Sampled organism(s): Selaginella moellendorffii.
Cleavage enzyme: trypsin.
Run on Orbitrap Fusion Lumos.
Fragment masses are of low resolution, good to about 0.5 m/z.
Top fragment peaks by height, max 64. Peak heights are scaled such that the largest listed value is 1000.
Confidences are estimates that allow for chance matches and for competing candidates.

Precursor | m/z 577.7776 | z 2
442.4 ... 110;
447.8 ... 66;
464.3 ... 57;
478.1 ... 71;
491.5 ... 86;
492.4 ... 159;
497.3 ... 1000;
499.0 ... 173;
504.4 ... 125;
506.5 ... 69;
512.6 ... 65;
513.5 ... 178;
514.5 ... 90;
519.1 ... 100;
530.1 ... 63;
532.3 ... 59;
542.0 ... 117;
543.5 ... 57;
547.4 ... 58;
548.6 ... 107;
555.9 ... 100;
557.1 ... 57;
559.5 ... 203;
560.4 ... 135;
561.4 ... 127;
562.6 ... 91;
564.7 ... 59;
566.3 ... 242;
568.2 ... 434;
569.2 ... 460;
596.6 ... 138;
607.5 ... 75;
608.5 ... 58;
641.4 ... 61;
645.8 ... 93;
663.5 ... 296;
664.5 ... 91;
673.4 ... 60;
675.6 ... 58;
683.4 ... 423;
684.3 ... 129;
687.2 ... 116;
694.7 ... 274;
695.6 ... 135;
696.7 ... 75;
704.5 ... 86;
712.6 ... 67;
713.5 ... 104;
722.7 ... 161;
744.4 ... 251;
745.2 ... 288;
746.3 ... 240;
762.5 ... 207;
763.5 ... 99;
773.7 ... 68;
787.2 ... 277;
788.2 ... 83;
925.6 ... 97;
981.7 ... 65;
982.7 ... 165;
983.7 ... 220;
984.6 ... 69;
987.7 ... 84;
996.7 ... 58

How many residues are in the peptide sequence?
A total of 10 residues.

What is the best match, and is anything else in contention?
1. SAAYVDPFER, 99%

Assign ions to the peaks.
569.2 [precursor-H2O 2+]; 663.5 [y5]; 762.5 [y6]; 499.0 [y8 2+]; 492.4 [b5]; 548.6 [y4]; 763.5 [y6 M+1]; 925.6 [y7]; 664.5 [y5 M+1]; 704.5 [b7]; 607.5 [b6]; 996.7 [y8]

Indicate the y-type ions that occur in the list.
y4, y5, y6, y7 and y8.

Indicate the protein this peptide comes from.
HP domain-containing protein (SELMODRAFT_177604, D8S7L1), residues 725 to 734.

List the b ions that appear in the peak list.
b5, b6 and b7.